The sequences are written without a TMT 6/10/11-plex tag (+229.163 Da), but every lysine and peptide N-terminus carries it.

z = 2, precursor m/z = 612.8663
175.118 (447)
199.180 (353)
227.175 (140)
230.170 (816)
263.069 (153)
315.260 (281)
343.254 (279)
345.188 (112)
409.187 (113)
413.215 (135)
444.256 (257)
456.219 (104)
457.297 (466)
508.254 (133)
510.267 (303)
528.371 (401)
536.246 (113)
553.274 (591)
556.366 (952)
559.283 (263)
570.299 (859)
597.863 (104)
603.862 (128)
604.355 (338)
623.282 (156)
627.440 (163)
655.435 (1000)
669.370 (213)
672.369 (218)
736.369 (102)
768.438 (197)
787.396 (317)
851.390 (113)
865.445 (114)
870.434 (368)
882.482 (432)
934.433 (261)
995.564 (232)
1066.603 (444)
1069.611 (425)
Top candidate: LNVVPPSNR
Reliability: high, 99%
PTMs: only the fixed ones; Formula: C51[13C]4H94N15[15N]O15; Theoretical neutral mass: 1223.7189 Da; Intensity explained: 62%; Cleavages seen: 5 of 8; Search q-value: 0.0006; Order not shown by the fragments: P5-N8
Peak labels: y1 (175.118), y5 (570.299), y6 (669.370), y7 (768.438), y8 (882.482), b1 (343.254), b2 (457.297), b3 (556.366), b4 (655.435), y4-17 (456.219), y5-17 (553.274), y8-17 (865.445), a1 (315.260), a3 (528.371), a4 (627.440), precursor-18^2+ (603.862), precursor-17^2+ (604.355), whole tag (230.170)

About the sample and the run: Sample organism: Canis lupus familiaris. Experimental condition: strain: MDCK-II. Proteins were proteolysed with trypsin. The instrument used was Orbitrap Fusion Lumos.